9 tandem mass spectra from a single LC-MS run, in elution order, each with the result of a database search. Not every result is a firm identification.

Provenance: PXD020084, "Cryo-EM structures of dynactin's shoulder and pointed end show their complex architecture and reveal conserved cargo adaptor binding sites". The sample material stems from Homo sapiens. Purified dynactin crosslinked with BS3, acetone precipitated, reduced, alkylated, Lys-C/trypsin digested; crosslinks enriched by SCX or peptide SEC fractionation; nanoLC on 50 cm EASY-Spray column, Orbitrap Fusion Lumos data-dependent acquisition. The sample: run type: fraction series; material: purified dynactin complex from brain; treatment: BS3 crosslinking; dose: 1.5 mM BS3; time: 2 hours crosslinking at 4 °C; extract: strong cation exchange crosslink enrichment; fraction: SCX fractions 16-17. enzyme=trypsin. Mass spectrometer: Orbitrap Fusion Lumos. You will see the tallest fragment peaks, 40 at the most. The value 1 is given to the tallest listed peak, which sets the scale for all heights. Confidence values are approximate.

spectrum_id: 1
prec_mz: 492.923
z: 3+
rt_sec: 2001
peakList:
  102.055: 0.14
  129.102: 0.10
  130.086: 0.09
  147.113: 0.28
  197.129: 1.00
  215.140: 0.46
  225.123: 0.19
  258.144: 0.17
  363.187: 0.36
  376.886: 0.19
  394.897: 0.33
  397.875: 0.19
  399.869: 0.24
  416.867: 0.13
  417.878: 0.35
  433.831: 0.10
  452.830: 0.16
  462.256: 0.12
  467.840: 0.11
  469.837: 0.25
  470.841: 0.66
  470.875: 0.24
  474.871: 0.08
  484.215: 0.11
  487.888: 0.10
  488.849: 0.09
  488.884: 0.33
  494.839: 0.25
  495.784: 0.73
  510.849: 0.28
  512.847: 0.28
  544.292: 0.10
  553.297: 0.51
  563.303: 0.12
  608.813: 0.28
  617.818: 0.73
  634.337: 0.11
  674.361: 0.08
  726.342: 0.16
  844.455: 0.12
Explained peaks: a1 = 102.055; y1-H2O = 129.102; y1-NH3 = 130.086; y1 = 147.113; a2 = 215.140; b2-H2O = 225.123; y2-H2O = 258.144; y3 = 363.187; y4 = 462.256; y9++ = 495.784; y10-H2O++ = 544.292; y10++ = 553.297; y5 = 563.303; y11-H2O++ = 608.813; y11++ = 617.818; y6 = 634.337; y12++ = 674.361; b6-H2O = 726.342
ID: ELEDTRVATVSEK
Match probability: 99%
Next best: none close

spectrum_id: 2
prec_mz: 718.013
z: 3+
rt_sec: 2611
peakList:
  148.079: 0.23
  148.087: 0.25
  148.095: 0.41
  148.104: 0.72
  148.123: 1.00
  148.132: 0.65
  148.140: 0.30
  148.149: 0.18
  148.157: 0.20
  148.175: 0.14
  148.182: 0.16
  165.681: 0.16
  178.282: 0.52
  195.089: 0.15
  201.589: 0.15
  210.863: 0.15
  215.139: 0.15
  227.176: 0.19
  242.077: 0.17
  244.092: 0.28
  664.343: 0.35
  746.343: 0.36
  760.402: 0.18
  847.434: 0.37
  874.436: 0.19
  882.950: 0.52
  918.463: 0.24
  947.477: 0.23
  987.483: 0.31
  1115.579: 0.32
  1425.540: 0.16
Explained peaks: b3-H2O = 242.077; int DGA = 244.092; y6 = 746.343; y12++ = 760.402; y14++ = 847.434; y15-NH3++ = 874.436; y15++ = 882.950; y16++ = 918.463; y8 = 987.483; y9 = 1115.579
ID: GSDGAASSYQLKQLEEQNAR
Match probability: 90%
Next best: none close

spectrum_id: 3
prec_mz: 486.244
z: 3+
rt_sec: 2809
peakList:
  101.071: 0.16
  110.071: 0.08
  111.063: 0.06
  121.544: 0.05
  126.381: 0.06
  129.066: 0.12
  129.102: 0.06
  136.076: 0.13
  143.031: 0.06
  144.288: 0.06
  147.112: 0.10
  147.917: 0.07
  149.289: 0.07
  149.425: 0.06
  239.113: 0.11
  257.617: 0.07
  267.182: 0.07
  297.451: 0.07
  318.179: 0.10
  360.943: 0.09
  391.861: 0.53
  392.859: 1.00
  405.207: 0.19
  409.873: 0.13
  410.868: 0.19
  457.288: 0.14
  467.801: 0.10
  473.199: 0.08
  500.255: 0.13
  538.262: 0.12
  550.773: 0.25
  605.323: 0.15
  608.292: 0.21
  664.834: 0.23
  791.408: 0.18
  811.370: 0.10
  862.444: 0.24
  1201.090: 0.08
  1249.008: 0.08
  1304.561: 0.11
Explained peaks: a2 = 101.071; imm H = 110.071; b2 = 129.066; y1-H2O = 129.102; y1 = 147.112; y3 = 318.179; y4 = 405.207; y9++ = 500.255; y10++ = 550.773; y6 = 605.323; y11++ = 608.292; y12++ = 664.834; y7 = 791.408; y8 = 862.444
ID: GALDTHAWSLSGNK
Match probability: 99%
Next best: none close

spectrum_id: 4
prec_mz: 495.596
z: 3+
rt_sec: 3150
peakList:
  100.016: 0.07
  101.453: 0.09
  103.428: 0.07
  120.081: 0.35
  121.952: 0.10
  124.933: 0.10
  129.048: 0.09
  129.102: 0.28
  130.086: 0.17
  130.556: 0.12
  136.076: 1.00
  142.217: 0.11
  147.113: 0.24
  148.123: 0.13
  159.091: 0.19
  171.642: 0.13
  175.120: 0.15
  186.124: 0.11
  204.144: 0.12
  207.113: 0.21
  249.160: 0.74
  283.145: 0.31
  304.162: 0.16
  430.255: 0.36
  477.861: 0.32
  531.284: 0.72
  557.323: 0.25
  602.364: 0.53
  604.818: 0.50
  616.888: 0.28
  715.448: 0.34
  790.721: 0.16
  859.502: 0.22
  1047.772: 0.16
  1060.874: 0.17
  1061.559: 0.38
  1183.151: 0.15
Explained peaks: imm F = 120.081; imm Y = 136.076; y1 = 175.120; int GK = 186.124; a2 = 249.160; y2 = 304.162; y8++ = 430.255; y10++ = 531.284; y5 = 602.364; y11++ = 604.818; y6 = 715.448; y8 = 859.502; y10 = 1061.559
ID: LYFSDGSLGKIER
Match probability: 99%
Next best: none close

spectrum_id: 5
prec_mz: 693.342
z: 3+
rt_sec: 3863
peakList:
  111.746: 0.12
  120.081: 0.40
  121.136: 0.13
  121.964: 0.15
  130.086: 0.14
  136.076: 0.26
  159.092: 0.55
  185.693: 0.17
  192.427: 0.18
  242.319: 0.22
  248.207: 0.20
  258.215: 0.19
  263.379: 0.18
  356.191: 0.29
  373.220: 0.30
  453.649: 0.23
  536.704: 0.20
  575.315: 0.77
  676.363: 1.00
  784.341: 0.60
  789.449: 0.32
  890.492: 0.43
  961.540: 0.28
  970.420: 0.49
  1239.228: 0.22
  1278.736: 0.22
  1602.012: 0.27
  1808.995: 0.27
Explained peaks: imm F = 120.081; imm W = 159.092; y3-NH3 = 356.191; y3 = 373.220; y5 = 575.315; y6 = 676.363; b7 = 784.341; y7 = 789.449; y8 = 890.492; y9 = 961.540; b8 = 970.420
ID: NHTGC[+57.0215]TLWFATLTTTPTR
Match probability: 90%
Next best: none close

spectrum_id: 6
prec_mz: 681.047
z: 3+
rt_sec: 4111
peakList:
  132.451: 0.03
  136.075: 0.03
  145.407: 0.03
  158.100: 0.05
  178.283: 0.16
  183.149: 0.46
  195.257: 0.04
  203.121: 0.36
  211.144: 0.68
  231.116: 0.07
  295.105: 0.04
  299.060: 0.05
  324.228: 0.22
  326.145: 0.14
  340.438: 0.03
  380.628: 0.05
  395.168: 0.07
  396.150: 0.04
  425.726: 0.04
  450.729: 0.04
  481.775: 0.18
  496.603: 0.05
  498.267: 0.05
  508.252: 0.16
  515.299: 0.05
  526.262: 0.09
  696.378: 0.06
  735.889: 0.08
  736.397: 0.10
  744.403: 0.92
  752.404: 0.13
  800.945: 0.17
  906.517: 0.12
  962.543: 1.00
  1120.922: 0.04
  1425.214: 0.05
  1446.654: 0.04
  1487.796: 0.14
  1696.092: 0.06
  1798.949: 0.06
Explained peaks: int PI-CO = 183.149; a2 = 203.121; int PI = 211.144; b2 = 231.116; int PII = 324.228; int PGGN = 326.145; y8++ = 481.775; int PGGNSI = 526.262; y14-NH3++ = 735.889; y14-NH3++ isotope = 736.397; y14++ = 744.403; y6 = 752.404; y15++ = 800.945; y8 = 962.543; y14 = 1487.796
ID: MVPIIPGGNSIPLTFSNRK
Match probability: 90%
Next best: none close

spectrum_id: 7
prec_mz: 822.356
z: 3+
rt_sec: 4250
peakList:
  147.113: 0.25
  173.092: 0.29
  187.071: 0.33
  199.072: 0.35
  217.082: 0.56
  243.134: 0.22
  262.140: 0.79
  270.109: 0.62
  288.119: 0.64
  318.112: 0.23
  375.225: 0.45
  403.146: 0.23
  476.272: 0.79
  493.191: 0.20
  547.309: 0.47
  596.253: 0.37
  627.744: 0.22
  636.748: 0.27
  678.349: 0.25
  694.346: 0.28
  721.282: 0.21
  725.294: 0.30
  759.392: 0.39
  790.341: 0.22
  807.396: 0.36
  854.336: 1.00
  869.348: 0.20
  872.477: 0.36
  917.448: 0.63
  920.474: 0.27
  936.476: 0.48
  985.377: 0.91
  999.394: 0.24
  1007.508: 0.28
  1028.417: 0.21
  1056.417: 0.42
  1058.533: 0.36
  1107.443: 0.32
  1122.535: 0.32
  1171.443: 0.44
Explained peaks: y1 = 147.113; int TA = 173.092; int AD = 187.071; int DT-H2O = 199.072; int DT = 217.082; int IE = 243.134; y2 = 262.140; int ADT-H2O = 270.109; int ADT = 288.119; int MAD = 318.112; y3 = 375.225; int DTAD = 403.146; y4 = 476.272; b7++ = 493.191; y5 = 547.309; b4 = 596.253; b10-H2O++ = 627.744; b10++ = 636.748; y6 = 694.346; b5 = 725.294; y7-CH4SO = 759.392; b6-CH4SO = 790.341; b6 = 854.336; y8-CH4SO = 872.477; y8 = 936.476; b7 = 985.377; y9 = 1007.508; a8 = 1028.417; b8 = 1056.417; y10-CH4SO = 1058.533; b9-CH4SO = 1107.443; y10 = 1122.535; b9 = 1171.443
ID: ERYM[+15.9949]EEMADTADAIEM[+15.9949]ATLDK
Match probability: 99%
Next best: none close

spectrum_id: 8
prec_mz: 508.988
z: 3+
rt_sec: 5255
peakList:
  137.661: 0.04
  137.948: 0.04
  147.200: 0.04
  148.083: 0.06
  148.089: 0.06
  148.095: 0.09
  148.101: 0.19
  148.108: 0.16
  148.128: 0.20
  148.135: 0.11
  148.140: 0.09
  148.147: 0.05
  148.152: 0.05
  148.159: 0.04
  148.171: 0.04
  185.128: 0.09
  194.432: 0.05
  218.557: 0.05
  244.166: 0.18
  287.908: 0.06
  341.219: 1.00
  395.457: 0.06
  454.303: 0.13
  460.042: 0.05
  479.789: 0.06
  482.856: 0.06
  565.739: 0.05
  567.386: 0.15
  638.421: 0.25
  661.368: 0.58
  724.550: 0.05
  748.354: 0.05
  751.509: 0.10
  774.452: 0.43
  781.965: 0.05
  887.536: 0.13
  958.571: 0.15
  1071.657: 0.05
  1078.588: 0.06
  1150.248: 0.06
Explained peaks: int LA = 185.128; y2 = 244.166; y3 = 341.219; y4 = 454.303; b8++ = 479.789; y5 = 567.386; y6 = 638.421; b5 = 661.368; y7 = 751.509; b6 = 774.452; b7 = 887.536; b8 = 958.571; b9 = 1071.657
ID: LRLYDILALLPPK
Match probability: 99%
Next best: none close

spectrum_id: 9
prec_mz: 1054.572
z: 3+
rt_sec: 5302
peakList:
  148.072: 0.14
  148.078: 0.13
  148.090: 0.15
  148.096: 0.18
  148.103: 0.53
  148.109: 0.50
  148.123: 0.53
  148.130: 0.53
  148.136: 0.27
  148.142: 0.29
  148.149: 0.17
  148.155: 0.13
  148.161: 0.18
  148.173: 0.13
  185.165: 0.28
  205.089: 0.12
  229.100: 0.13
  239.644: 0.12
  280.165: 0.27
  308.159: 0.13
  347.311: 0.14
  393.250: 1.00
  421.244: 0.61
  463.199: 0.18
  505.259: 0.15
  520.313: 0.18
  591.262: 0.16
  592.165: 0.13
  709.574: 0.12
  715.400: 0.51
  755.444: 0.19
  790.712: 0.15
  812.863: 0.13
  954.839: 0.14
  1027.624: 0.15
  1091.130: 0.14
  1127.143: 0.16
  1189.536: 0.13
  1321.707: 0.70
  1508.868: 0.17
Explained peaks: a3 = 280.165; b3 = 308.159; a4 = 393.250; b4 = 421.244; int PMYA = 463.199; y5 = 505.259; b5 = 520.313; int PMYAAG = 591.262; y7 = 715.400; y25++ = 1321.707; y14 = 1508.868
ID: [-17.0265]-QPVIVPMYAAGLGMLEPTKEPLKPLSAAEK
Match probability: 60%
Next best: none close